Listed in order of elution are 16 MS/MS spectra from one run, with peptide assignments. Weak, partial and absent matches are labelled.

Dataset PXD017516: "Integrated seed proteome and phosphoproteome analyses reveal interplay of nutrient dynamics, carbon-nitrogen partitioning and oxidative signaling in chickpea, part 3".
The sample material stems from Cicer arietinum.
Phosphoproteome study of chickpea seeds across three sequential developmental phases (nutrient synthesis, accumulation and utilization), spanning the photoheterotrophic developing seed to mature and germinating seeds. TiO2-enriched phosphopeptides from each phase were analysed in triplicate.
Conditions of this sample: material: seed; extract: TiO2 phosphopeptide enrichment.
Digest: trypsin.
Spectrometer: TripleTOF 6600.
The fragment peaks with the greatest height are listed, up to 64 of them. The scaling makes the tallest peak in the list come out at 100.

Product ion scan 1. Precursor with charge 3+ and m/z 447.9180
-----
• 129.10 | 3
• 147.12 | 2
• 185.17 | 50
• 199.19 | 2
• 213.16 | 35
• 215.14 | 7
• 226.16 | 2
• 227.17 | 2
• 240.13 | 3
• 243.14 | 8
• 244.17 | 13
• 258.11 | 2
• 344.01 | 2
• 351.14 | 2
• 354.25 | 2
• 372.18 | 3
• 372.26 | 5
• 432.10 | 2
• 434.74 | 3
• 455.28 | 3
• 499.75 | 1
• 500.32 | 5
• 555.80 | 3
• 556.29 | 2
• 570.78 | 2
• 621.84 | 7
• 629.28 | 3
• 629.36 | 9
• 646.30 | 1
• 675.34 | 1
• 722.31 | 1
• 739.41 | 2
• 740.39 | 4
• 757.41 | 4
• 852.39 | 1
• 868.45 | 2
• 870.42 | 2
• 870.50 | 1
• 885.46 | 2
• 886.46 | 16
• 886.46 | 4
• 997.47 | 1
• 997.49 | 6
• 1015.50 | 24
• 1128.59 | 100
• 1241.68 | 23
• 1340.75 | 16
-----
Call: none found
Measured neutral mass: 1340.732 Da
Several fragments fit a peptide of similar m/z: VLLEEQEQKPK/3 at m/z 447.59, with 213.16 (b2) | 244.17 (y2) | 372.26 (y3) | 500.32 (y4) | 629.36 (y5) | 886.46 (y7) | 1015.50 (y8) | 1128.59 (y9) | 1241.68 (y10)

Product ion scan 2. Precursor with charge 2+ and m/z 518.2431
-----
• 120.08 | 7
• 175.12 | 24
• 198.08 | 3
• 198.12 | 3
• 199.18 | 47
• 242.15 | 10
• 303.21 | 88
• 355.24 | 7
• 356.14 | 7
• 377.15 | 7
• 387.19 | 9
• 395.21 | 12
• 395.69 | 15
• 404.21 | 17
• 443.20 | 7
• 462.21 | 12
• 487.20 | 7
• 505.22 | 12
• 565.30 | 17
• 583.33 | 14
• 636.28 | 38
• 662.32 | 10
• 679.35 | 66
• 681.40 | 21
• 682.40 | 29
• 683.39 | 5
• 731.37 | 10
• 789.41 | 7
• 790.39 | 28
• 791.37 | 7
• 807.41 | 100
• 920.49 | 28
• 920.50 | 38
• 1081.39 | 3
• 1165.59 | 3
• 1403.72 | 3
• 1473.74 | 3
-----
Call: no confident match
Measured neutral mass: 1034.472 Da

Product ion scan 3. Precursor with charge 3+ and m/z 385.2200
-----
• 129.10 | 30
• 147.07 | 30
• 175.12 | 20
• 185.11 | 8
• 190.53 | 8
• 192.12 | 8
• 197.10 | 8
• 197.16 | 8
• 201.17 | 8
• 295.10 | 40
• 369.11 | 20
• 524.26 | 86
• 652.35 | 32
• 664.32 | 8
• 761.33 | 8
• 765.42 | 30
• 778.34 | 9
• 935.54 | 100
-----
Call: AFGIIKPHDR
Match probability: 0.95
Calculated monoisotopic mass: 1152.6404 Da | Bonds covered: 5 of 9 | Measured neutral mass: 1152.638 Da | Order not shown by the fragments: A1-F2, G3-I4, P7-D9
Ion assignments: 175.12 (y1) | 524.26 (y4) | 652.35 (y5) | 765.42 (y6) | 935.54 (y8)

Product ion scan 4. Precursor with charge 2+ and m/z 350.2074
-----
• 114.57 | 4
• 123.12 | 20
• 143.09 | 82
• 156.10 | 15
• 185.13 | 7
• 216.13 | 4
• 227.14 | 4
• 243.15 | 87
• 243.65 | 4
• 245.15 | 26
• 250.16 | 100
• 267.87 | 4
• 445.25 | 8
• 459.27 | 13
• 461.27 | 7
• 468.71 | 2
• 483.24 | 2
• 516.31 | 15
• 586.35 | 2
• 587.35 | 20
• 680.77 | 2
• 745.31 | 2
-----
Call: no confident match
Measured neutral mass: 698.400 Da

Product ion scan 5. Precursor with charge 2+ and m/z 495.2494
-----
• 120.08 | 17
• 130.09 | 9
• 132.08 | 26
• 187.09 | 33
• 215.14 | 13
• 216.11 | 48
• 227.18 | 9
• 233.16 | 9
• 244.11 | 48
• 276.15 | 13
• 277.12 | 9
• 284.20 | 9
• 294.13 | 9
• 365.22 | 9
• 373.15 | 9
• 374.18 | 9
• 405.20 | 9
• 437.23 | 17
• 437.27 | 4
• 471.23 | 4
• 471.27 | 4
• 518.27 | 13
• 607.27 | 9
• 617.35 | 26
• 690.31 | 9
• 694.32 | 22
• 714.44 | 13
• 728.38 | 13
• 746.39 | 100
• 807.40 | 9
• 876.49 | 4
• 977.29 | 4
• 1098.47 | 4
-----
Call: GWEVLEEK
Match probability: 0.95
Calculated monoisotopic mass: 988.4866 Da | Bonds covered: 3 of 7 | Measured neutral mass: 988.484 Da | Order not shown by the fragments: G1-W2, V4-E6, E7-K8
Ion assignments: 276.15 (y2) | 617.35 (y5) | 746.39 (y6) | 244.11 (b2) | 373.15 (b3) | 130.09 (y1-NH3) | 728.38 (y6-H2O) | 216.11 (a2)

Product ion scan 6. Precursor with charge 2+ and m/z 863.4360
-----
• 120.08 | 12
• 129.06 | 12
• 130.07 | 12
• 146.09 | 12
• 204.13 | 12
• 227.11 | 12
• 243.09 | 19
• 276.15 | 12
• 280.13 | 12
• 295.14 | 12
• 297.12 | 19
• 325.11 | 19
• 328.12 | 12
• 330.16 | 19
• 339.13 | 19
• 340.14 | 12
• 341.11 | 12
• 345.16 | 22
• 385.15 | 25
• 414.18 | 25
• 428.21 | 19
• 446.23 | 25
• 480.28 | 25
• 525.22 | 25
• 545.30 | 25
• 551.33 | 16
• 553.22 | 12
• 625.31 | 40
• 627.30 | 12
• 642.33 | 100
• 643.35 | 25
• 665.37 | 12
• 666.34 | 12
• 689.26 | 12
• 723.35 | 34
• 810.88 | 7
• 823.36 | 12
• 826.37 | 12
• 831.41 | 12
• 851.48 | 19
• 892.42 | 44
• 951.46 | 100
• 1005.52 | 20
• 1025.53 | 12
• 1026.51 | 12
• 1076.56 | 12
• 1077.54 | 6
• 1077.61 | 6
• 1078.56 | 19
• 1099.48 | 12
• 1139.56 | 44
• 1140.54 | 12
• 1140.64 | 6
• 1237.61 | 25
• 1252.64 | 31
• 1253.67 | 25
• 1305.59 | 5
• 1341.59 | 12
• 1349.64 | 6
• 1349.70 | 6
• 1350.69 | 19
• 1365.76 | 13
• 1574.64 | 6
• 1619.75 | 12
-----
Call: EGSSIINSSSVNAYIGK
Match probability: 0.90
Calculated monoisotopic mass: 1724.8581 Da | Bonds covered: 9 of 16 | Measured neutral mass: 1724.857 Da | Order not shown by the fragments: E1-S4, S10-V11, Y14-I15, G16-K17
Ion assignments: 204.13 (y2) | 480.28 (y4) | 551.33 (y5) | 665.37 (y6) | 851.48 (y8) | 1025.53 (y10) | 1139.56 (y11) | 1252.64 (y12) | 1365.76 (y13)

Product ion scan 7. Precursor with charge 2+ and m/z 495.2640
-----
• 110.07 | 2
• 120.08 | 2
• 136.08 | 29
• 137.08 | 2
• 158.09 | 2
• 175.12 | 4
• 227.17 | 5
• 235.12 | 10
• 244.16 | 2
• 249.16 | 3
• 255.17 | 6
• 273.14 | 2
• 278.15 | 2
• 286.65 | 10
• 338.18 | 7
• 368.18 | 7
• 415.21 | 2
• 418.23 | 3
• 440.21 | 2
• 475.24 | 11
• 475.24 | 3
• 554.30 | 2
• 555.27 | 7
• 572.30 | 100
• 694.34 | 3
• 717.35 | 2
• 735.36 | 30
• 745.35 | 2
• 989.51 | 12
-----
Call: unknown
Measured neutral mass: 988.513 Da

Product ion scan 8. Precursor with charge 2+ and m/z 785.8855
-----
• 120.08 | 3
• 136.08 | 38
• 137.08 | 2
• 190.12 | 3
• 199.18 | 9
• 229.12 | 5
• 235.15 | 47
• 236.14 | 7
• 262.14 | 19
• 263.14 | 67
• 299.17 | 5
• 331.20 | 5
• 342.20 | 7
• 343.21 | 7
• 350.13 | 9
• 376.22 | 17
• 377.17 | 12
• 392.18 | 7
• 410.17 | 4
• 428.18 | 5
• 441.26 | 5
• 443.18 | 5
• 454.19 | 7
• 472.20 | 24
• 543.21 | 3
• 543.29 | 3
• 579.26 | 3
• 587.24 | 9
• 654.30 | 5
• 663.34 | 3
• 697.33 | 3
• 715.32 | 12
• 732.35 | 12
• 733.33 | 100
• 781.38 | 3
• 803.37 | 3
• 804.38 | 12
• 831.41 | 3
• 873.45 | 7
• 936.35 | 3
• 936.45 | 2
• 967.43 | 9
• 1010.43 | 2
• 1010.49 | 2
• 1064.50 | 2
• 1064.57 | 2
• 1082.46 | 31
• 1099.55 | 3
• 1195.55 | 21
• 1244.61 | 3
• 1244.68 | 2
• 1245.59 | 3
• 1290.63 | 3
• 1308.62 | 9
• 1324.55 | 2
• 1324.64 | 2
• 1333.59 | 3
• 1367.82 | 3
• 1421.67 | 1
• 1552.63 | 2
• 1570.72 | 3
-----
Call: no reliable match
Measured neutral mass: 1569.756 Da

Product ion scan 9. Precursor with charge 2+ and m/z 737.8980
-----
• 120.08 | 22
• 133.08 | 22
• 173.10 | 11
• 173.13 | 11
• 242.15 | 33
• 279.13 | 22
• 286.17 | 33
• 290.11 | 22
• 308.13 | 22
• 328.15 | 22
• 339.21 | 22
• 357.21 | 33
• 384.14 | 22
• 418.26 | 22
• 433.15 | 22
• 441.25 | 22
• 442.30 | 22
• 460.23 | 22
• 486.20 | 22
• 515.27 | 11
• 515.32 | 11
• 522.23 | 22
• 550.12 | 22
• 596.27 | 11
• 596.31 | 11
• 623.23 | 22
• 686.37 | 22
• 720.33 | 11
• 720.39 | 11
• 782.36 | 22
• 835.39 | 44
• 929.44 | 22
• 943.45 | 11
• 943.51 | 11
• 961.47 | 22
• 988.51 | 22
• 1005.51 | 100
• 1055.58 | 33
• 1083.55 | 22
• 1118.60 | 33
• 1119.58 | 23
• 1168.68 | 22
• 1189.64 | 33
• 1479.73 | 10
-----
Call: TALALGIC[+57.0215]QELGTK
Match probability: 0.75
Measured neutral mass: 1473.781 Da
Ion assignments: 418.26 (y4) | 835.39 (y7) | 1005.51 (y9) | 1118.60 (y10) | 1189.64 (y11) | 286.17 (b3) | 357.21 (b4) | 339.21 (b4-H2O)

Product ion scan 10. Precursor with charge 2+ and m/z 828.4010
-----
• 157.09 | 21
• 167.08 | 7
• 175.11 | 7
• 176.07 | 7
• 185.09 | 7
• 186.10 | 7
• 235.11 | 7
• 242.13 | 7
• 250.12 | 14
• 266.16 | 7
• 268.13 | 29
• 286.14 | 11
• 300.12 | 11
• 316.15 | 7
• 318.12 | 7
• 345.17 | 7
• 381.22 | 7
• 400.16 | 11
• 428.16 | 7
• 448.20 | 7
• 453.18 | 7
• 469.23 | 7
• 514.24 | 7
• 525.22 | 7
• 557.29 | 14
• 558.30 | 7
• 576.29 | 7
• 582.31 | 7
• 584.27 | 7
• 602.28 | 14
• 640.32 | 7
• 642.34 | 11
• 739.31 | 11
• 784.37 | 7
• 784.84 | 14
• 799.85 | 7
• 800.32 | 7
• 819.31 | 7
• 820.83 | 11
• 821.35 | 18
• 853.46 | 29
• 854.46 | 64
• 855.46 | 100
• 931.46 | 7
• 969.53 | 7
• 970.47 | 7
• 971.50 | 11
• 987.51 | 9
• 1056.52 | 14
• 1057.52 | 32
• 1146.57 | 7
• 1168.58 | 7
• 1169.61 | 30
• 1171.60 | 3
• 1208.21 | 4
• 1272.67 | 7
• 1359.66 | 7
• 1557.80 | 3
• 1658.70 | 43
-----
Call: no reliable match
Measured neutral mass: 1654.787 Da

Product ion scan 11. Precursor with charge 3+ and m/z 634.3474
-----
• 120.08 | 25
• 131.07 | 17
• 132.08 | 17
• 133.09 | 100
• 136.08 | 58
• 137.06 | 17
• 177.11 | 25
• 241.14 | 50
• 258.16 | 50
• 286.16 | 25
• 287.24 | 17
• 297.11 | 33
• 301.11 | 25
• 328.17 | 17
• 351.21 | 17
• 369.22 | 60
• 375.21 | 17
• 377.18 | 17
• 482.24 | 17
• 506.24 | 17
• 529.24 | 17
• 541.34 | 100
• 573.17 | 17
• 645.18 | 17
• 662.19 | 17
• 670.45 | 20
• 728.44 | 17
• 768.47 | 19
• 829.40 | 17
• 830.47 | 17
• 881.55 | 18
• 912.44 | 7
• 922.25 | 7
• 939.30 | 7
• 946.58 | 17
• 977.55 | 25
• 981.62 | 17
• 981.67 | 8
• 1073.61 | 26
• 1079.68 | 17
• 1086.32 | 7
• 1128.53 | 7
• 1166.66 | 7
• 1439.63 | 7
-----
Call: unknown
Measured neutral mass: 1900.020 Da

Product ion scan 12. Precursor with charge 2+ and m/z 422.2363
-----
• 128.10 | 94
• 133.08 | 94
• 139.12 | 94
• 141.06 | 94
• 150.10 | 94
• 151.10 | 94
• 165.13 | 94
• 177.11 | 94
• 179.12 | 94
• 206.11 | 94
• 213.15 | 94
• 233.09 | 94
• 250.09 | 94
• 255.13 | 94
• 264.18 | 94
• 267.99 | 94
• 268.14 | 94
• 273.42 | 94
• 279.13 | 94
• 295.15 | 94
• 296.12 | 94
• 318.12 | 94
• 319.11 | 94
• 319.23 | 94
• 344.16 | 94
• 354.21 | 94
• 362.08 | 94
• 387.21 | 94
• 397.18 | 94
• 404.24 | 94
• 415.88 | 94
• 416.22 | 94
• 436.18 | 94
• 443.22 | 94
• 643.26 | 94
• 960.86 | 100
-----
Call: no peptide assigned
Measured neutral mass: 842.458 Da

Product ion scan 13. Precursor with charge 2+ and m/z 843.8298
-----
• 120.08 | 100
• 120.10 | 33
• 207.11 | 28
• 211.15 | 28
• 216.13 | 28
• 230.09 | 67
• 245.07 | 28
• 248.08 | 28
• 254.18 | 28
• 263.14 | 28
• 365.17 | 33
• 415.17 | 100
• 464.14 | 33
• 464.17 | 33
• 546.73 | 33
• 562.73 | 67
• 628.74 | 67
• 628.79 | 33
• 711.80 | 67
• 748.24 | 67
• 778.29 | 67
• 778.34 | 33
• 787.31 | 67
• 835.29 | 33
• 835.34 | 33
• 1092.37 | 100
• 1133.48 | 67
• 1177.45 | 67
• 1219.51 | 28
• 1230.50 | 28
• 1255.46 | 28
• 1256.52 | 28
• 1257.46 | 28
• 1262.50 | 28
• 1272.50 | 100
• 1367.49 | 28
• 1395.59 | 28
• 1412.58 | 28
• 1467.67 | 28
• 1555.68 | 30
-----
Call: none found
Measured neutral mass: 1685.645 Da

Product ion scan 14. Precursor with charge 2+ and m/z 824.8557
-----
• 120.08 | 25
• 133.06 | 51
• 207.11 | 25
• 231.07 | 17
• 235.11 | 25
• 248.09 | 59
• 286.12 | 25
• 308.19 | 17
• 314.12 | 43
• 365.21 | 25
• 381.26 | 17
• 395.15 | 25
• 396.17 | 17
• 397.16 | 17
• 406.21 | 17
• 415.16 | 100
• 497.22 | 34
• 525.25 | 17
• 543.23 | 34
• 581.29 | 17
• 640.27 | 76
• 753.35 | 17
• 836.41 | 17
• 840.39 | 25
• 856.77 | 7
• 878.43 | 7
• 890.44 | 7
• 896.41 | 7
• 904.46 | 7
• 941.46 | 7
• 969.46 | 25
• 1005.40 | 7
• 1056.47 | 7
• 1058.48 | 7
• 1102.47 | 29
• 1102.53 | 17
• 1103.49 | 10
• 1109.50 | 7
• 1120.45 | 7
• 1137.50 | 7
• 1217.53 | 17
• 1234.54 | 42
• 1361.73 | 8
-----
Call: unidentified
Measured neutral mass: 1647.697 Da

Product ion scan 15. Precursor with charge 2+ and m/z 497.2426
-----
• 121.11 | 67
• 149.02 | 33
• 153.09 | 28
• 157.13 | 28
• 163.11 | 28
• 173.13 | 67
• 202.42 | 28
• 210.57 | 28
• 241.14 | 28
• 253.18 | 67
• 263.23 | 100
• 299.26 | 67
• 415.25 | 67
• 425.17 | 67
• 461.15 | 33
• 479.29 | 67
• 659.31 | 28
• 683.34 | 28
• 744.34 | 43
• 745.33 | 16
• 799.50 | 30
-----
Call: not identified
Measured neutral mass: 992.471 Da

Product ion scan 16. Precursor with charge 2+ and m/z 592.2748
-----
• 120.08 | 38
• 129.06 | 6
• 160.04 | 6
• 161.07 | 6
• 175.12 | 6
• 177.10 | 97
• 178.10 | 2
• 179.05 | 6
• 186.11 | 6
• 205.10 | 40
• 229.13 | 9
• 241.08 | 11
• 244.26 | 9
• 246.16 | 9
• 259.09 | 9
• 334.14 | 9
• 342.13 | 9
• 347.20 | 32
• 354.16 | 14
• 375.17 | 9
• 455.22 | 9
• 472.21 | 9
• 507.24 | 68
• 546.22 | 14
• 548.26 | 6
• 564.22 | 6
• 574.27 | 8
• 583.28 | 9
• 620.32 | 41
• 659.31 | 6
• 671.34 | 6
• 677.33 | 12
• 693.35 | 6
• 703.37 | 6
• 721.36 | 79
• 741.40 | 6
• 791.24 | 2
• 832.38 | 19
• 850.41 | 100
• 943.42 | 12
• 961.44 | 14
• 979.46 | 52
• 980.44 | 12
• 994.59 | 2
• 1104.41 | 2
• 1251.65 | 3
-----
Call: unassigned
Measured neutral mass: 1182.535 Da